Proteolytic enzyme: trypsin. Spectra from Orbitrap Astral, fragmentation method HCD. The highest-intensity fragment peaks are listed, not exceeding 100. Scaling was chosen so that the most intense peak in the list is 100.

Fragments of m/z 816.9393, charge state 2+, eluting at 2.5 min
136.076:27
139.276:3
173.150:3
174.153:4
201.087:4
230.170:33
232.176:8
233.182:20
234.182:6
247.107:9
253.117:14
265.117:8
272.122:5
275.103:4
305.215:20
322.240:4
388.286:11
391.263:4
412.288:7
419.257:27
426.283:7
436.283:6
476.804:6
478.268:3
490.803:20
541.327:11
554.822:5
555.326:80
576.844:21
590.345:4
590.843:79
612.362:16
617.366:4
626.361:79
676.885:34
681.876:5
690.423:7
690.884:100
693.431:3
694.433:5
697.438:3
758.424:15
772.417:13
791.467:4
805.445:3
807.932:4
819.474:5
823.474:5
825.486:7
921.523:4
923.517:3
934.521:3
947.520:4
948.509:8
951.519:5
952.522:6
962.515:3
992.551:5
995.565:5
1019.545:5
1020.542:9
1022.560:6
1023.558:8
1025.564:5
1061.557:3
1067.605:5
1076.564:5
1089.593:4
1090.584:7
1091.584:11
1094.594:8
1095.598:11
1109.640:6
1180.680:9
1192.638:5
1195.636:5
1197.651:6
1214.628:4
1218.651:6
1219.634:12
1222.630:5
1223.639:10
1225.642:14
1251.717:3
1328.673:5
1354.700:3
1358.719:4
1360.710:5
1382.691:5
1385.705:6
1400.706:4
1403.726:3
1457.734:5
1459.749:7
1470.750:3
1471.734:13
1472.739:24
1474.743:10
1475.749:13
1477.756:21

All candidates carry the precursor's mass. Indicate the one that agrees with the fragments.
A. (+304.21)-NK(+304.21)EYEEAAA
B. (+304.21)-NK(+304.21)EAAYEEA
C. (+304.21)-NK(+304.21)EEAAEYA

Candidate C, (+304.21)-NK(+304.21)EEAAEYA. b and y ions with a match: 3 for A, 3 for B and 11 for C.

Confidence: 95%
Peaks accounted for: b7 2+ = 690.884; b4 2+ = 555.326; b6 2+ = 626.361; b5 2+ = 590.843; b1 = 419.257; immonium Y = 136.076; whole tag = 305.215; y2 = 253.117; b8 2+ = 772.417; b5 = 1180.680; b4 = 1109.640; internal EAA = 272.122; b7-H2O 2+ = 681.876; a1 = 391.263; internal EA = 201.087; y8 = 1214.628; prec-H2O 2+ = 807.932; b6 = 1251.717